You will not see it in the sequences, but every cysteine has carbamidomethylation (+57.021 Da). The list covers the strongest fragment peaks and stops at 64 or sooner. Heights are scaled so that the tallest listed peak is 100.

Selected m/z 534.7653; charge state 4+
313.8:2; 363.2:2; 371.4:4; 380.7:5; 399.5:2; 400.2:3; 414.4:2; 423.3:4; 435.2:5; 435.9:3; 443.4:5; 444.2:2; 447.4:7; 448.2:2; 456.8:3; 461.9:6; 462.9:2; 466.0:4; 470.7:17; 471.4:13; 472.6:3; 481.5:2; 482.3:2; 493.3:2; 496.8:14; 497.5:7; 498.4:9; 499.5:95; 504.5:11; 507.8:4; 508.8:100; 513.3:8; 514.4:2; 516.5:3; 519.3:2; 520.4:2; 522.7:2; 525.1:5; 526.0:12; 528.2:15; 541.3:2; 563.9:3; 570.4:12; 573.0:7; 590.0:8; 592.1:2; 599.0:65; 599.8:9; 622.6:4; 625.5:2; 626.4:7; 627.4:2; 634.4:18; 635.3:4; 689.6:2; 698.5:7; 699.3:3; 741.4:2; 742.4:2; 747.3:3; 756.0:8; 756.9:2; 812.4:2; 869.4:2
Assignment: KAAELLDQAGFVDKDGDGMR - confident, 99%
Mods: none; Elemental formula: C90H146N26O32S; Monoisotopic mass: 2135.0317 Da; Precursor mass error: +0.2 ppm; Intensity explained: 51%; Cleavages seen: 7 of 19; Observed mass: 2135.032 Da; Stretches of unproven order: K1-E4, F11-R20
Fragment matches: 400.2 b4; 470.7 b9²⁺; 496.8 y9²⁺ or b14³⁺; 498.4 y14-H2O³⁺; 499.5 b10²⁺; 504.5 y14³⁺; 513.3 b5; 514.4 b5 13C; 570.4 y10²⁺; 590.0 y11-H2O²⁺; 599.0 y11²⁺; 626.4 b6; 627.4 b6 13C; 634.4 y12²⁺; 698.5 y13²⁺; 741.4 b7; 756.0 y14²⁺

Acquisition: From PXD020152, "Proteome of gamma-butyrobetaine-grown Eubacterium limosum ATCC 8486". This sample is of Eubacterium limosum origin. Protease used: trypsin. The instrument used was Orbitrap Fusion. Fragment masses are of low resolution, good to about 0.5 m/z.